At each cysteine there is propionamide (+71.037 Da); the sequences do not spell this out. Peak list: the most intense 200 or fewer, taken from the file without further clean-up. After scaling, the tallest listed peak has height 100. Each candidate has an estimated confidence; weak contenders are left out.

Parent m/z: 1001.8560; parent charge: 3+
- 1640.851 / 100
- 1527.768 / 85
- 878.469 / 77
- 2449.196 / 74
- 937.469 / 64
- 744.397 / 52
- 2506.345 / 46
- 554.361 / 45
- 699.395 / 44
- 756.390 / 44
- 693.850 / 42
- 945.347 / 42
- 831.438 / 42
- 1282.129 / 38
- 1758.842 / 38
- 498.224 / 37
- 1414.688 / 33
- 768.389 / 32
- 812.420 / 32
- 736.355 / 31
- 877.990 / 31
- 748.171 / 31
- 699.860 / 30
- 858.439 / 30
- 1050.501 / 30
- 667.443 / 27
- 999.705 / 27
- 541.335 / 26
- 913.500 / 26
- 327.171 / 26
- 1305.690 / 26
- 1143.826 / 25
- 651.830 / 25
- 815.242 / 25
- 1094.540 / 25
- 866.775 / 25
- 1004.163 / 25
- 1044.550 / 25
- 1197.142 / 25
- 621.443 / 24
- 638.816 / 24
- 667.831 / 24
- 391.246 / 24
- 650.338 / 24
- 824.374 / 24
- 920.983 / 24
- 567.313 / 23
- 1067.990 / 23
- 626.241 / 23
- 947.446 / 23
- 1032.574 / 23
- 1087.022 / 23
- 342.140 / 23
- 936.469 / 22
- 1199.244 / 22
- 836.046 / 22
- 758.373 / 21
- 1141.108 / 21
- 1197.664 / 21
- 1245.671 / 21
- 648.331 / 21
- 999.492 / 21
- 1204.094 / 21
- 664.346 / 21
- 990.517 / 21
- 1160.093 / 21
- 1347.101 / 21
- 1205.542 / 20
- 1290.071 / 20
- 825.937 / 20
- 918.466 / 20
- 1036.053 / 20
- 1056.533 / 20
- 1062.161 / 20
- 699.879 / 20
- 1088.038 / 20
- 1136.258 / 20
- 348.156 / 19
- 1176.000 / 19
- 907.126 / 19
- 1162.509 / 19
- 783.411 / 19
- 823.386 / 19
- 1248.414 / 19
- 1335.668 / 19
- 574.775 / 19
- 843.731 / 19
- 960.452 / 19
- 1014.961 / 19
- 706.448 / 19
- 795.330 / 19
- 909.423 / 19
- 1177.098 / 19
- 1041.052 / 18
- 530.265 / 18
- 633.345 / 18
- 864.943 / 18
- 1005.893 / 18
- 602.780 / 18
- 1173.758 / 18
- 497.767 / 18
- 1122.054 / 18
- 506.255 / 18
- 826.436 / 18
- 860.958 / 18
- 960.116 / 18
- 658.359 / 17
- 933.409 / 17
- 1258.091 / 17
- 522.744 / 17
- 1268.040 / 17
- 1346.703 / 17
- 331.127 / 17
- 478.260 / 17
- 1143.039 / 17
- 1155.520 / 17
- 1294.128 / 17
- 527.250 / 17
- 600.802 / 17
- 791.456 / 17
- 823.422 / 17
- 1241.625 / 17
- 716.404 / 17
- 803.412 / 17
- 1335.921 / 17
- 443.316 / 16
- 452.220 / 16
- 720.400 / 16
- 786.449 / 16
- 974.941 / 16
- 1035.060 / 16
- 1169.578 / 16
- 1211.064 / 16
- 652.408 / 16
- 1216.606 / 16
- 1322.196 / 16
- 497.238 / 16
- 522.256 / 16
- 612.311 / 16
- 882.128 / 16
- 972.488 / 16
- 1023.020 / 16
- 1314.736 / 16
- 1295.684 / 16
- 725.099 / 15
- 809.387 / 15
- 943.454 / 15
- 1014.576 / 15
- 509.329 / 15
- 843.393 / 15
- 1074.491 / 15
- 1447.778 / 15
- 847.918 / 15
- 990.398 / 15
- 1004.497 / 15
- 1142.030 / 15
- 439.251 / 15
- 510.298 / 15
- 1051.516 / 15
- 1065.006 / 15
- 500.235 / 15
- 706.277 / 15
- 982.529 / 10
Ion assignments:
1640.85: b14
1527.77: b13
2506.35: b22
498.22: y5
1414.69: b12
812.42: b14-NH3^2
1050.50: y10
1197.14: b21^2
920.98: b16^2
936.47: y9
918.47: y9-H2O
602.78: b10^2
1346.70: y13-NH3
1295.68: b23-NH3^2
Best match: ENTLMFMHLSPILLLSLNPDIITGFSS
Estimated probability: 0.90
Error: -1.2 ppm
Intensity explained: 13%
Bonds covered: 9 of 26
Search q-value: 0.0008
Protein match: NADH-ubiquinone oxidoreductase chain 4 (MT-ND4, P03905)
Residues: 433-459
Measured neutral mass: 3002.546 Da
Order taken from the database: E1-S10, P11-I12, L15-S16, P19-I21, T23-S27

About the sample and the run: The sample is from Homo sapiens. Conditions of this sample: material: cerebral cortex; clinical group: Alzheimer disease; extract: sarkosyl-insoluble fraction. Protein digestion was performed with trypsin. Spectra from timsTOF Pro.